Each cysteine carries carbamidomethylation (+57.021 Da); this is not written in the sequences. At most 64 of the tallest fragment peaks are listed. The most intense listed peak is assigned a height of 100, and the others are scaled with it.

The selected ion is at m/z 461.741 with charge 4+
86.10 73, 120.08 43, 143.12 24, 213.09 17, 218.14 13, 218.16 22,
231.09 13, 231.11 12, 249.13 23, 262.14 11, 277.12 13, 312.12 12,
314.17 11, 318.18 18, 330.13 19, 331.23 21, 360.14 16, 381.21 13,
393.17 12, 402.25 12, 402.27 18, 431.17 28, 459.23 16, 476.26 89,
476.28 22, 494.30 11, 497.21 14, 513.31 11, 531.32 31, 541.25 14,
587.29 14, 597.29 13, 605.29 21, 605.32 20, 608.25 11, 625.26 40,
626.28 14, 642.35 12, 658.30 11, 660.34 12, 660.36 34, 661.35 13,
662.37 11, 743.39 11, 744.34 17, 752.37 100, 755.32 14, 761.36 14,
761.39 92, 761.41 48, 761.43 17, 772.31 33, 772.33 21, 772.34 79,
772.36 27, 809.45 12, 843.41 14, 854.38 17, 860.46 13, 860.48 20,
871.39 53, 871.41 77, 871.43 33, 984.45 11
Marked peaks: 86.10 (imm(L/I)), 120.08 (imm(F)), 314.17 (EAI internal), 318.18 (AFV internal), 331.23 (y_3), 360.14 (TEE internal), 381.21 (y_7²⁺), 402.27 (y_4), 497.21 (b_5), 513.31 (y_5-H2O), 531.32 (y_5), 608.25 (b_7-NH3), 625.26 (b_7), 642.35 (y_6-H2O), 660.36 (y_6), 743.39 (y_7-H2O), 755.32 (b_8-NH3), 761.41 (y_7), 772.34 (b_8), 843.41 (a_9), 854.38 (b_9-NH3), 860.48 (y_8), 871.41 (b_9)
Putative IDs:
  NSSHAGAFVIVTEEAIAK | 0.99
Modifications: none
Elemental formula: C81H130N22O27
Intensity explained: 40%
Source protein: Alanine--tRNA ligase, cytoplasmic (AARS1, P49588)
Residues: 730-747
Stretches of unproven order: N1-A5, G6-A7, I16-K18

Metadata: The sample derives from Homo sapiens. Experimental condition: material: induced pluripotent stem cells; strain: 32R1-P32. Protein digestion was performed with trypsin. MS/MS acquired on TripleTOF 5600.